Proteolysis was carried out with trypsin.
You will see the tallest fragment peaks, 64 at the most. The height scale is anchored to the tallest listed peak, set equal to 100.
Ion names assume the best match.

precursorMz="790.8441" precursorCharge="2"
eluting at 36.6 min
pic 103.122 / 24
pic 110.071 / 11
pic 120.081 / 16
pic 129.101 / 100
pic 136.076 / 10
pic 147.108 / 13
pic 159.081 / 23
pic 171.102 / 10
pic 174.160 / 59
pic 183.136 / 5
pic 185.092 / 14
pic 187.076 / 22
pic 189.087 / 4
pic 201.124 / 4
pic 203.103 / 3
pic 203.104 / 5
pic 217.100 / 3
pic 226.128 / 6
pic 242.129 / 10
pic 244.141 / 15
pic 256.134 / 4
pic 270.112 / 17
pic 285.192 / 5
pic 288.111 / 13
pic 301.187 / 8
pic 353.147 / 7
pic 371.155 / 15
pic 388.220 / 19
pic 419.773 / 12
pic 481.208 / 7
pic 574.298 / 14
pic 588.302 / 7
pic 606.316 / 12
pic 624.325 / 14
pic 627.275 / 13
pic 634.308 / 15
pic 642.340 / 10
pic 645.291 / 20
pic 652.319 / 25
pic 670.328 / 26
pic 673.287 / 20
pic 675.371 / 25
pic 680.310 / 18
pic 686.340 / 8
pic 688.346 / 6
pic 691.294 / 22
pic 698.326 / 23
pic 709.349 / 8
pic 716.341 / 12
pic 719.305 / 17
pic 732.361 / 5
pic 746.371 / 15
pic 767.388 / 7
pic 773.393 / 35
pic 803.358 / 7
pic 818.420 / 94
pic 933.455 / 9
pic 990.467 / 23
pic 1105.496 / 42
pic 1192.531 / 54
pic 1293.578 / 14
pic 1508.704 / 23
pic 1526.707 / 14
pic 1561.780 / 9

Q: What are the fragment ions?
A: {"301.19": "y3", "388.22": "y4", "574.30": "y5", "818.42": "y7", "933.46": "y8", "990.47": "y9", "1105.50": "y10", "1192.53": "y11", "1293.58": "y12", "129.10": "y1-H2O", "270.11": "b3-H2O", "371.16": "b4-H2O", "120.08": "immonium F"}

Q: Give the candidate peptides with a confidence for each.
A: DATTSN[Deamidated]GDPFWSGPK
Est. probability: 99%
Other possibilities: none close

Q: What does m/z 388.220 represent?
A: The m/z 388.220 peak is y4, meaning the last 4 residues (SGPK), charge 1+.

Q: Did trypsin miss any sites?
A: Missed cleavages: none.